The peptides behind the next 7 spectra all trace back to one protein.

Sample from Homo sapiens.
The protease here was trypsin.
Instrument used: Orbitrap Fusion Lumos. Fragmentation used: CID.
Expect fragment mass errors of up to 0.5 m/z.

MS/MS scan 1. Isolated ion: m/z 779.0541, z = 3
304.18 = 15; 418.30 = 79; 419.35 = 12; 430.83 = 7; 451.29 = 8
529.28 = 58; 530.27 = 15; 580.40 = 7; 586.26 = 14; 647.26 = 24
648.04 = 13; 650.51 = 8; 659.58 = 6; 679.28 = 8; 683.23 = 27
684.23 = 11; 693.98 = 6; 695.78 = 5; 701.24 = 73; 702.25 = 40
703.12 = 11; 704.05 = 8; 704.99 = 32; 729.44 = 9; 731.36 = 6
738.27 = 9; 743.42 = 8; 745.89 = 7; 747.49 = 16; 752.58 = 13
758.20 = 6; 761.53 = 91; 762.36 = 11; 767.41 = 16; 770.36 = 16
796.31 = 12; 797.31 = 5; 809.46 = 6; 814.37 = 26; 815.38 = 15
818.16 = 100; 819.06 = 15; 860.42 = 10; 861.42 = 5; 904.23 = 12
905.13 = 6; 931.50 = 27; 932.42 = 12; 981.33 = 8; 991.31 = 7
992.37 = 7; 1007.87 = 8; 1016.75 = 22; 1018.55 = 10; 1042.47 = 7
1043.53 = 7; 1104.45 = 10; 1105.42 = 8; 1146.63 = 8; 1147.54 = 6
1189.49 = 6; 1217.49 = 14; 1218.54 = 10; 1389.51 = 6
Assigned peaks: 304.18 -> y2, 529.28 -> y5, 586.26 -> y6, 701.24 -> y7, 814.37 -> y8, 1042.47 -> y10, 1189.49 -> y11, 659.58 -> y12²⁺, 738.27 -> y14²⁺, 418.30 -> b1, 731.36 -> b4, 860.42 -> b5, 931.50 -> b6, 1018.55 -> b7, 1146.63 -> b8, 647.26 -> b9²⁺, 704.99 -> b10²⁺, 761.53 -> b11²⁺, 818.16 -> b12²⁺, 904.23 -> b14²⁺, 1016.75 -> b17²⁺, 683.23 -> y7-H2O, 796.31 -> y8-H2O, 650.51 -> y12-H2O²⁺, 693.98 -> y13-H2O²⁺, 729.44 -> y14-H2O²⁺, 695.78 -> b10-H2O²⁺, 752.58 -> b11-H2O²⁺, 419.35 -> b1+i, 530.27 -> y5+i, 684.23 -> y7-H2O+i, 702.25 -> y7+i, 797.31 -> y8-H2O+i, 815.38 -> y8+i, 861.42 -> b5+i, 932.42 -> b6+i, 1147.54 -> b8+i
Possible identities: {"(+304.21)-IPSEEASQM(+15.99)DLLDGPGAER": 0.99}

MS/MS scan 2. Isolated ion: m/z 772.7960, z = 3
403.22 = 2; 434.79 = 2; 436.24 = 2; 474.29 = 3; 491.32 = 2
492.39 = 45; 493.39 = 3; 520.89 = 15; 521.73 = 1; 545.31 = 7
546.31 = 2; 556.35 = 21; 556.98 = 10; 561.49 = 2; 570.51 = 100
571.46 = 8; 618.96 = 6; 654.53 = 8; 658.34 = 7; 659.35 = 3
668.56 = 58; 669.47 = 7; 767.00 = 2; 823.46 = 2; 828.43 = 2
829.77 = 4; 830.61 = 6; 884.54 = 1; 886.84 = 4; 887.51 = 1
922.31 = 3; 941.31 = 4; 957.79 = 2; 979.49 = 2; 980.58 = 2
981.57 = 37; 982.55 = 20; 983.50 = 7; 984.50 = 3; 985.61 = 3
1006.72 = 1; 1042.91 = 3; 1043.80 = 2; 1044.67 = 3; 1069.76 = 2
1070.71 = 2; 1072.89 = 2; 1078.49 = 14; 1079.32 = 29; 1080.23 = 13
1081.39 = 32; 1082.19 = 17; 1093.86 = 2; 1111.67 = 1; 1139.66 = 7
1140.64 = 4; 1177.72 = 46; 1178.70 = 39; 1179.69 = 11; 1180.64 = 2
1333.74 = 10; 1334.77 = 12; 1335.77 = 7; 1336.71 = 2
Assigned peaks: 403.22 -> y5, 474.29 -> y6, 545.31 -> y7, 658.34 -> y8, 884.54 -> y10, 981.57 -> y11, 1177.72 -> y13, 1333.74 -> y15, 941.31 -> y17²⁺, 436.24 -> b1, 492.39 -> b3²⁺, 520.89 -> b4²⁺, 1139.66 -> b5, 570.51 -> b5²⁺, 618.96 -> b6²⁺, 668.56 -> b7²⁺, 922.31 -> b12²⁺, 546.31 -> y7+i, 659.35 -> y8+i, 982.55 -> y11+i, 1140.64 -> b5+i, 1178.70 -> y13+i
Possible identities: {"(+304.21)-MK(+304.21)DGVPVPLIIAAGGGGR": 0.99}

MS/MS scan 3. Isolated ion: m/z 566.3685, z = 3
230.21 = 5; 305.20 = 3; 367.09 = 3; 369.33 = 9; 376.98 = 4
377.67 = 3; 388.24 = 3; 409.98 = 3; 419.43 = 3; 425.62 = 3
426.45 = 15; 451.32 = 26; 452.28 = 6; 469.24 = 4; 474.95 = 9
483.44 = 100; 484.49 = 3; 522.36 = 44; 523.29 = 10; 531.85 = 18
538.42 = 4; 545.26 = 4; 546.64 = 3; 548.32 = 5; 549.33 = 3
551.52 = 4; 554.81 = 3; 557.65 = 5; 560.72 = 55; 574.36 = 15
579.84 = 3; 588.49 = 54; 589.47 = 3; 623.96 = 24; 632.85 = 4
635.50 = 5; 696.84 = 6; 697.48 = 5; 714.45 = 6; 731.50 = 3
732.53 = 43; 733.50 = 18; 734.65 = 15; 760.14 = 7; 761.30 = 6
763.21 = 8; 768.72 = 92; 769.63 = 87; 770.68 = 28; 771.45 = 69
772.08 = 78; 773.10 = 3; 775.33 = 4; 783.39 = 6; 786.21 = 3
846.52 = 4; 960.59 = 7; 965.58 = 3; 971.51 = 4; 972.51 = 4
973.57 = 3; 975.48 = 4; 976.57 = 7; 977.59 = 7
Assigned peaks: 451.32 -> y1, 522.36 -> y2, 635.50 -> y3, 732.53 -> y4, 846.52 -> y5, 960.59 -> y6, 369.33 -> b1²⁺, 426.45 -> b2²⁺, 965.58 -> b3, 483.44 -> b3²⁺, 531.85 -> b4²⁺, 588.49 -> b5²⁺, 623.96 -> b6²⁺, 560.72 -> precursor-H2O³⁺, 452.28 -> y1+i, 523.29 -> y2+i, 733.50 -> y4+i
Possible identities: {"(+304.21)-K(+304.21)NNPIAK(+304.21)": 0.99}

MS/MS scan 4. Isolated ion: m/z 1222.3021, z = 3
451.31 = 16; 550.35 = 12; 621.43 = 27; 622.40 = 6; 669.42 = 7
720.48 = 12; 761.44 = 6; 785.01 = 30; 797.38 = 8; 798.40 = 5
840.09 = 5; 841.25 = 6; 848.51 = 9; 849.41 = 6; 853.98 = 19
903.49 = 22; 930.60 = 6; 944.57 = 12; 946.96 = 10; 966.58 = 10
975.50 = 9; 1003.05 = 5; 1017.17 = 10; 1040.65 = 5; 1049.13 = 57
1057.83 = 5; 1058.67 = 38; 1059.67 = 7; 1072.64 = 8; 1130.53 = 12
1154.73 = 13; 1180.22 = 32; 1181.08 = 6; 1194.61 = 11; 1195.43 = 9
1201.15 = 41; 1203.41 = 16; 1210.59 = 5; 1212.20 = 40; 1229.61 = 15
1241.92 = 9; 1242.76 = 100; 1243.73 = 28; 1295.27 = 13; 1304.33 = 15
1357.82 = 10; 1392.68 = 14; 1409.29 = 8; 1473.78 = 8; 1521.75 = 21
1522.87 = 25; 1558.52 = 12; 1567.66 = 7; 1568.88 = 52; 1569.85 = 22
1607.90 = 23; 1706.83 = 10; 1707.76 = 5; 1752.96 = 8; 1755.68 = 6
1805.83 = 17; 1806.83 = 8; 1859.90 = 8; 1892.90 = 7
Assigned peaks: 451.31 -> y1, 550.35 -> y2, 621.43 -> y3, 720.48 -> y4, 848.51 -> y5, 1058.67 -> y7, 1242.76 -> y9, 1357.82 -> y10, 1568.88 -> y12, 785.01 -> y12²⁺, 1859.90 -> y15, 930.60 -> y15²⁺, 1072.64 -> y18²⁺, 669.42 -> b4, 797.38 -> b6, 1130.53 -> b9, 1229.61 -> b10, 1392.68 -> b11, 1521.75 -> b12, 761.44 -> b12²⁺, 1706.83 -> b14, 853.98 -> b14²⁺, 1805.83 -> b15, 903.49 -> b15²⁺, 1892.90 -> b16, 946.96 -> b16²⁺, 975.50 -> b17²⁺, 1049.13 -> b18²⁺, 1154.73 -> b20²⁺, 1212.20 -> b21²⁺, 1304.33 -> b23²⁺, 1409.29 -> b25²⁺, 1522.87 -> b27²⁺, 1607.90 -> b29²⁺, 966.58 -> b17-H2O²⁺, 1295.27 -> b23-H2O²⁺, 944.57 -> b7 or y6-NH3, 1558.52 -> b28²⁺ or y27-H2O²⁺, 622.40 -> y3+i, 798.40 -> b6+i, 1059.67 -> y7+i, 1243.73 -> y9+i, 1569.85 -> y12+i, 1707.76 -> b14+i, 1806.83 -> b15+i
Possible identities: {"(+304.21)-GLGHGAFGEVYEGQVSGM(+15.99)PNDPSPLQVAVK(+304.21)": 0.99}

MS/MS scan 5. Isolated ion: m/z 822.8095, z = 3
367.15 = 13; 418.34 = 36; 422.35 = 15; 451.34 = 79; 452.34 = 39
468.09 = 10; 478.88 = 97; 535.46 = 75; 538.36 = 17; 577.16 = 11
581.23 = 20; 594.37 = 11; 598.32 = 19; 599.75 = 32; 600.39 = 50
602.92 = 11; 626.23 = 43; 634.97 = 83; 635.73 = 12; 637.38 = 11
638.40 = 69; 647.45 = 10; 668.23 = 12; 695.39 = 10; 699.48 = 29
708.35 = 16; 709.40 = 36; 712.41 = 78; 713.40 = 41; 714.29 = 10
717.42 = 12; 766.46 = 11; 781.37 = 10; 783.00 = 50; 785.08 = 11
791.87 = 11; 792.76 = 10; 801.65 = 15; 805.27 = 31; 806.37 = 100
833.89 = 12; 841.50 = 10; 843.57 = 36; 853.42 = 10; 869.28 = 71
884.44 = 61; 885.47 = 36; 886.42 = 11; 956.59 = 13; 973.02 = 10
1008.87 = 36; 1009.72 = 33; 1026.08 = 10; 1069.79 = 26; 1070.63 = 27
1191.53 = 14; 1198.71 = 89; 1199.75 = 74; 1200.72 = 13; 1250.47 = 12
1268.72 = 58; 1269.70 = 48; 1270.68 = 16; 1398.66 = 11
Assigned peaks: 451.34 -> y1, 598.32 -> y2, 712.41 -> y3, 884.44 -> y5, 1268.72 -> y9, 634.97 -> y9²⁺, 699.48 -> y10²⁺, 869.28 -> y13²⁺, 418.34 -> b1, 843.57 -> b6, 956.59 -> b7, 1069.79 -> b8, 1198.71 -> b9, 599.75 -> b9²⁺, 791.87 -> b13²⁺, 1008.87 -> b17²⁺, 695.39 -> y3-NH3, 766.46 -> y4-NH3, 783.00 -> b13-H2O²⁺, 713.40 -> y3+i, 885.47 -> y5+i, 1199.75 -> b9+i, 1269.70 -> y9+i
Possible identities: {"(+304.21)-LPGASLLLEPSSLTANM(+15.99)K(+304.21)": 0.99}

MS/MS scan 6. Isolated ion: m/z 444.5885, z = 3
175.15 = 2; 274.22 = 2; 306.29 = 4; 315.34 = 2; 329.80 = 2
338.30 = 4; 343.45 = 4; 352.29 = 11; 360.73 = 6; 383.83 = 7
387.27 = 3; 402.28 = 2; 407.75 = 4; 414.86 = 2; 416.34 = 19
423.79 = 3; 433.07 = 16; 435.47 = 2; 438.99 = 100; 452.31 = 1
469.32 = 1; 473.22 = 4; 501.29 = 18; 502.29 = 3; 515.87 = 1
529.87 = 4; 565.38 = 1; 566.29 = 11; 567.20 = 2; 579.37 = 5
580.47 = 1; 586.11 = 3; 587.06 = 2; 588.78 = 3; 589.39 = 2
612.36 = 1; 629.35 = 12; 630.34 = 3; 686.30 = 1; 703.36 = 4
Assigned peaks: 175.15 -> y1, 387.27 -> y3, 501.29 -> y4, 629.35 -> y5, 383.83 -> y6²⁺, 566.29 -> b2, 703.36 -> b3, 352.29 -> b3²⁺, 416.34 -> b4²⁺, 473.22 -> b5²⁺, 529.87 -> b6²⁺, 579.37 -> b7²⁺, 438.99 -> precursor-H2O³⁺, 502.29 -> y4+i, 567.20 -> b2+i, 630.34 -> y5+i
Possible identities: {"(+304.21)-FNHQNIVR": 0.99}

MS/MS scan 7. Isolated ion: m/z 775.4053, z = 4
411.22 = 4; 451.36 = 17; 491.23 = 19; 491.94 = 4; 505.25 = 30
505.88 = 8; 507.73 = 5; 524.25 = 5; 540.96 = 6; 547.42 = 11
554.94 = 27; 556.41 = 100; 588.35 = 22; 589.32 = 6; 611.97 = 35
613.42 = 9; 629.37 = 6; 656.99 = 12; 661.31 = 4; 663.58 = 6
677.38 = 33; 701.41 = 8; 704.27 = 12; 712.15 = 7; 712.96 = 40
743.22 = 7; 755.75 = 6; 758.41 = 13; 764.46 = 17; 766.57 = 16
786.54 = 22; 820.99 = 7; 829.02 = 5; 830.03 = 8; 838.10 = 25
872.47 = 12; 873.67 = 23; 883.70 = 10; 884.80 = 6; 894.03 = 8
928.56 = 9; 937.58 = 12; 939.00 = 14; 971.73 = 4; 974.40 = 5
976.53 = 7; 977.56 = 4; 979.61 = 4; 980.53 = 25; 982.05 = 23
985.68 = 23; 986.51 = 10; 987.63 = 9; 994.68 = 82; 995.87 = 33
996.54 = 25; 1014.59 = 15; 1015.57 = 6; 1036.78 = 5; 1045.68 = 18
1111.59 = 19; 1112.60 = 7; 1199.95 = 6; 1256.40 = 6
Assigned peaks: 451.36 -> y1, 588.35 -> y2, 701.41 -> y3, 1014.59 -> y6, 507.73 -> y6²⁺, 1111.59 -> y7, 556.41 -> y7²⁺, 613.42 -> y8²⁺, 656.99 -> y9²⁺, 764.46 -> y11²⁺, 838.10 -> y12²⁺, 873.67 -> y13²⁺, 939.00 -> y14²⁺, 1045.68 -> y16²⁺, 629.37 -> b4, 758.41 -> b5, 872.47 -> b7, 505.25 -> b8²⁺, 554.94 -> b9²⁺, 611.97 -> b10²⁺, 677.38 -> b11²⁺, 712.96 -> b12²⁺, 786.54 -> b13²⁺, 830.03 -> b14²⁺, 894.03 -> b15²⁺, 937.58 -> b16²⁺, 994.68 -> b17²⁺, 883.70 -> b23³⁺, 829.02 -> y12-H2O²⁺, 820.99 -> b14-H2O²⁺, 928.56 -> b16-H2O²⁺, 985.68 -> b17-H2O²⁺, 589.32 -> y2+i, 1015.57 -> y6+i, 1112.60 -> y7+i
Possible identities: {"(+304.21)-GPAVEGGHVNMAFSQSNPPSELHK(+304.21)": 0.99}

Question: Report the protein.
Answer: ALK tyrosine kinase receptor (ALK, Q9UM73).